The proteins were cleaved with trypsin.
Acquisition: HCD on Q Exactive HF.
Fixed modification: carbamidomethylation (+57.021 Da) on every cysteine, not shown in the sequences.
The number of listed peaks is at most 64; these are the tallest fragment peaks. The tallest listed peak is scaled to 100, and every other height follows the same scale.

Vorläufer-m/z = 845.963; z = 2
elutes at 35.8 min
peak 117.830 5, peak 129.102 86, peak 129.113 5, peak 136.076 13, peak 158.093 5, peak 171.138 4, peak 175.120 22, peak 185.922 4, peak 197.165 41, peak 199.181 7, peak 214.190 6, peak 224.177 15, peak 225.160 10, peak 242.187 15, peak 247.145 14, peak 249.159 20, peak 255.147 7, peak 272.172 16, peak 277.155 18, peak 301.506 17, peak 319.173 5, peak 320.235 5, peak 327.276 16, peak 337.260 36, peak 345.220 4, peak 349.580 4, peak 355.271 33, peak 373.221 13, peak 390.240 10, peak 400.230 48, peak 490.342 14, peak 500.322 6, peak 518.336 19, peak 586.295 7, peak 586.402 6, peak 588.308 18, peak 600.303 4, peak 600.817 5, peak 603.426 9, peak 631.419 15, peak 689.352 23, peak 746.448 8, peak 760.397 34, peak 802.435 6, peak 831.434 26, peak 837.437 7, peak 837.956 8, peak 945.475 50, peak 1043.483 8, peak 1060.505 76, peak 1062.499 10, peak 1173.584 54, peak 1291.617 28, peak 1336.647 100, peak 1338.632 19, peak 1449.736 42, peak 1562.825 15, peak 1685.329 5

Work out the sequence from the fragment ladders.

The precursor's neutral mass is 1689.911 Da, given m/z 845.963 and charge 2+.

y series | from C-terminus | start H2O + H+ (19.018):
y1 175.120: +156.102 = R
y2 272.172: +97.052 = P
y3 373.221: +101.049 = T
y5 588.308: +215.087 = a gap that fits N + T, or Q + S (order open)
y6 689.352: +101.044 = T
y7 760.397: +71.045 = A
y8 831.434: +71.037 = A
y9 945.475: +114.041 = N
y10 1060.505: +115.030 = D
y11 1173.584: +113.079 = L/I
y12 1336.647: +163.063 = Y
y13 1449.736: +113.089 = L/I
y14 1562.825: +113.089 = L/I
From the last y ion to the whole peptide (MH+): 128.09 = K

Reading from the N-terminal end, the b series starts at a proton (1.007):
b2 242.187: +241.180 = a gap that fits K + L/I (order open)
b3 355.271: +113.084 = L/I
b4 518.336: +163.065 = Y
b5 631.419: +113.083 = L/I
b6 746.448: +115.029 = D

Partial sequence: KLLYLDNAAT<gap 215.087>TPR. Each L may be isoleucine.

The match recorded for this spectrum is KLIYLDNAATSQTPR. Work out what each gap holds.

Gap 215.087 -> SQ (215.091)
Its calculated mass is 1689.905 Da, and the precursor gives 1689.911.

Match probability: 0.99
What each peak is:
  175.120 y1+ +R
  272.172 y2+ +P
  373.221 y3+ +T
  588.308 y5+ +SQ
  689.352 y6+ +T
  760.397 y7+ +A
  831.434 y8+ +A
  945.475 y9+ +N
  1060.505 y10+ +D
  1173.584 y11+ +L
  1336.647 y12+ +Y
  1449.736 y13+ +I
  1562.825 y14+ +L
  242.187 b2+ +KL
  355.271 b3+ +I
  518.336 b4+ +Y
  631.419 b5+ +L
  746.448 b6+ +D
  158.093 y1-NH3+
  255.147 y2-NH3+
  1043.483 y10-NH3+
  224.177 b2-H2O+
  225.160 b2-NH3+
  337.260 b3-H2O+
  500.322 b4-H2O+
  214.190 a2+
  327.276 a3+
  490.342 a4+
  603.426 a5+
  837.437 parent-NH3++
  249.159 internal-IY-CO
  277.155 internal-IY
  390.240 internal-LIY
  129.113 imm(R)
  136.076 imm(Y)